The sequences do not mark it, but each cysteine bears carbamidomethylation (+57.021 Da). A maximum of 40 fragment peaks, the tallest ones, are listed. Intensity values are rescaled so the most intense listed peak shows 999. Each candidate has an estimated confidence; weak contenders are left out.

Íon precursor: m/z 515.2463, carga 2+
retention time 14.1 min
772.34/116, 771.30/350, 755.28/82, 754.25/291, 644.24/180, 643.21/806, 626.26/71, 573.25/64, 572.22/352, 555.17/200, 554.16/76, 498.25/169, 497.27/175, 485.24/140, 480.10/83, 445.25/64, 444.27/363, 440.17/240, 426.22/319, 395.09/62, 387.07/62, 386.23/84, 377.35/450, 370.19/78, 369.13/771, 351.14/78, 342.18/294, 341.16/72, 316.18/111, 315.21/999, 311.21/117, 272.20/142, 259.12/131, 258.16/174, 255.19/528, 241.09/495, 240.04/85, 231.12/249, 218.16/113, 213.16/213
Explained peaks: 218.16 (y2) | 315.21 (y3) | 444.27 (y4) | 572.22 (y5) | 643.21 (y6) | 771.30 (y7) | 386.23 (y7^2+) | 554.16 (y5-H2O) | 555.17 (y5-NH3) | 626.26 (y6-NH3) | 754.25 (y7-NH3) | 241.09 (b2-H2O) | 369.13 (b3-H2O) | 440.17 (b4-H2O) | 231.12 (a2) | 445.25 (y4 13C) | 573.25 (y5 13C) | 644.24 (y6 13C) | 755.28 (y7-NH3 13C) | 772.34 (y7 13C)
Proposed peptides:
#1 EEQAQEPAK (99%)
Chemical formula: C42H68N12O18
Mass error: +0.6 ppm
Backbone bonds with an ion: 6 of 8
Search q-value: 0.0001
Source protein: Dihydrolipoyllysine-residue acetyltransferase component of pyruvate dehydrogenase complex (pdhC, P21883)
Protein positions: 114-122
Measured neutral mass: 1028.478 Da

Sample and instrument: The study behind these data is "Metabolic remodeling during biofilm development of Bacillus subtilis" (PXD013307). The sample analysed here came from Bacillus subtilis subsp. subtilis NCIB 3610 = ATCC 6051 = DSM 10. Conditions of this sample: strain: NCIB 3610; material: pellicle biofilm cells; time: 32 h. enzyme=trypsin. Fragmentation was done with HCD. MS2 resolution: low (0.5 m/z tolerance).